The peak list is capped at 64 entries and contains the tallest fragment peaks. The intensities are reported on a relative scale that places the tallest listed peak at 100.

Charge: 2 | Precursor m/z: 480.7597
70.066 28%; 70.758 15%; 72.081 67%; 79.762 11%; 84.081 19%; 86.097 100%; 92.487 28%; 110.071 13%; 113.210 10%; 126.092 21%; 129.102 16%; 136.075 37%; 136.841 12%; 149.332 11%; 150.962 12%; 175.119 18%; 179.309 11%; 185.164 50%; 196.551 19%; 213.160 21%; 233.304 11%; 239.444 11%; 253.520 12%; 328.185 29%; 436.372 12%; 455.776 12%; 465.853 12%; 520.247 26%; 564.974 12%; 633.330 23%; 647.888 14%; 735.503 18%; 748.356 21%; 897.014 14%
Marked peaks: [(72.081, "immonium V"), (86.097, "immonium L/I"), (175.119, "y1"), (185.164, "a2"), (213.160, "b2"), (328.185, "b3"), (520.247, "y6"), (633.330, "y7"), (748.356, "y8")]
Best match: VLDLGSGSGR (probable, 90%)
Modified residues: none
Chemical formula: C39H69N13O15
Calculated mass: 959.5036 Da
Precursor mass error: +1.3 ppm
Explained intensity: 48%
Bond coverage: 4 of 9
Protein match: Arsenite methyltransferase (zgc:153372, A0A671XKW9)
Location: 74-83

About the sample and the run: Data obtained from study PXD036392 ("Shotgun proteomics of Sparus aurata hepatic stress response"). Sample origin: Sparus aurata. For digestion, trypsin was used. Measurements were performed with Q Exactive as the instrument.